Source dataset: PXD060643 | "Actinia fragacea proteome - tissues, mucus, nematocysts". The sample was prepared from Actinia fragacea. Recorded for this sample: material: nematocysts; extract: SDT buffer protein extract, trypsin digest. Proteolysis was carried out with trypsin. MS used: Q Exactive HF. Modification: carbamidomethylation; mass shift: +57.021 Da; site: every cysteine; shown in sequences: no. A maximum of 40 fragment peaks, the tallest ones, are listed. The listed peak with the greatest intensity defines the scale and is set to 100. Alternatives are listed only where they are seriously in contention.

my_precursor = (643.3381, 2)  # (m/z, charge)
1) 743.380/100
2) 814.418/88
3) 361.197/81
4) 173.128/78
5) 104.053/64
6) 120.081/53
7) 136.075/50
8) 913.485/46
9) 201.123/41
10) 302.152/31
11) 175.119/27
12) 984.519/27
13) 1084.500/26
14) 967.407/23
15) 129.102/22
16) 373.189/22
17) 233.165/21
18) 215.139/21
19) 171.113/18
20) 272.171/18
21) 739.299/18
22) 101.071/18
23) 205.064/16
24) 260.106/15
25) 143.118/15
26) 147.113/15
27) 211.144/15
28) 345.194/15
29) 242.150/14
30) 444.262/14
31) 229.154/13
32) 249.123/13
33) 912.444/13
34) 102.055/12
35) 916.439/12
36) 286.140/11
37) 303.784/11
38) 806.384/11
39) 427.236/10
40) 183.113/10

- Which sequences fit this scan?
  {"LGMAVAPVADWR": 0.99}

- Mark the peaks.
  m/z 104.05: immonium M
m/z 143.12: a2
m/z 171.11: b2
m/z 175.12: y1
m/z 242.15: internal-AVA
m/z 260.11: internal-GMA
m/z 286.14: internal-VAD
m/z 302.15: b3
m/z 345.19: a4
m/z 361.20: y2
m/z 373.19: b4
m/z 743.38: y6
m/z 814.42: y7
m/z 913.49: y8
m/z 984.52: y9

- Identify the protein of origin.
  Prolyl endopeptidase FAP-like isoform X1 (LOC116288625, A0A6P8HFE3, Actinia tenebrosa), residues 703 to 714.

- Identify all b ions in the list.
  b2, b3 and b4.